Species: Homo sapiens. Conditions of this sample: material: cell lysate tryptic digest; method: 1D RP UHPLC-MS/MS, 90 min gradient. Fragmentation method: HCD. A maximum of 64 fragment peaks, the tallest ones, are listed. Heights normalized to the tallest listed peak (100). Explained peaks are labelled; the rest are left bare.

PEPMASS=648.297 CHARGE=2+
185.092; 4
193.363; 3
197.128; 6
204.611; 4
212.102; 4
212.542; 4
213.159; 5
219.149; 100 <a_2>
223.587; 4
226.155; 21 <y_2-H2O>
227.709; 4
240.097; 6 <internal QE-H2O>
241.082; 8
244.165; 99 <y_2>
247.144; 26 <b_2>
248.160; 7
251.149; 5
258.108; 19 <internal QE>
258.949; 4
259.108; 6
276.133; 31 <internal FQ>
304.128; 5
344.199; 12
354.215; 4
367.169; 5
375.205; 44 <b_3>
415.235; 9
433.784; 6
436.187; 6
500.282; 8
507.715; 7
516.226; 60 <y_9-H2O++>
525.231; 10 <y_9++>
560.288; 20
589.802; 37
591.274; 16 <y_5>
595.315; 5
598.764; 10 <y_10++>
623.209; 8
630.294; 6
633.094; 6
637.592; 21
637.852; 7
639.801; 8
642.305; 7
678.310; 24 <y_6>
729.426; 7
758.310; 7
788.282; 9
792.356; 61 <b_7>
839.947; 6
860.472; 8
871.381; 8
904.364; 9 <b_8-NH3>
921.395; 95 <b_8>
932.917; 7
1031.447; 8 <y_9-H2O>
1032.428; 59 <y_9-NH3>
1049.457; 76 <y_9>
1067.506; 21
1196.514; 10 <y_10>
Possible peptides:
1. VFQENSSEMPK: very strong, 99%
Chemical formula: C55H86N14O20S | Monoisotopic mass: 1294.5864 Da | Matched intensity: 71% | Taxon: Homo sapiens